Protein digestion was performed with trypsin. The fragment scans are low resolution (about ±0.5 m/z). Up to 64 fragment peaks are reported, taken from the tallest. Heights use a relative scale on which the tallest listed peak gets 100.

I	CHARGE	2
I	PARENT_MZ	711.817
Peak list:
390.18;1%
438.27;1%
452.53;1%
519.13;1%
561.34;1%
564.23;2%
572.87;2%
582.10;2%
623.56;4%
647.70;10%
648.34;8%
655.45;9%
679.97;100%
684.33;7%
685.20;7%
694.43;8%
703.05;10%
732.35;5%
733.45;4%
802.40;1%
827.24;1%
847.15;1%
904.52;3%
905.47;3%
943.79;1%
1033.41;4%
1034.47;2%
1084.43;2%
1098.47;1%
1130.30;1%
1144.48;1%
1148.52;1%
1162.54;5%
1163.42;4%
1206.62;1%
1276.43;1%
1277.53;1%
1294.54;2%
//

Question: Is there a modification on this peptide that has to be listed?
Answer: Yes, record oxidation on M2 and oxidation on M7.

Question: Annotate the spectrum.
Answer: y3 +YKK at 438.27, y5 +M[+15.9949]F at 732.35, y7 +GD at 904.52, y8 +E at 1033.41, y9 +E at 1162.54, y9^2 at 582.10, y10^2 +M[+15.9949] at 655.45, y9-18^2 at 572.87, parent-18^2 at 703.05, y8+i at 1034.47, y9+i at 1163.42

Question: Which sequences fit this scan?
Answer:
1. LM[+15.9949]EEGDM[+15.9949]FYKK (confidence 99%)

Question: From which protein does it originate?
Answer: Protein TANC2 (TANC2, Q9HCD6), residues 1247 to 1257.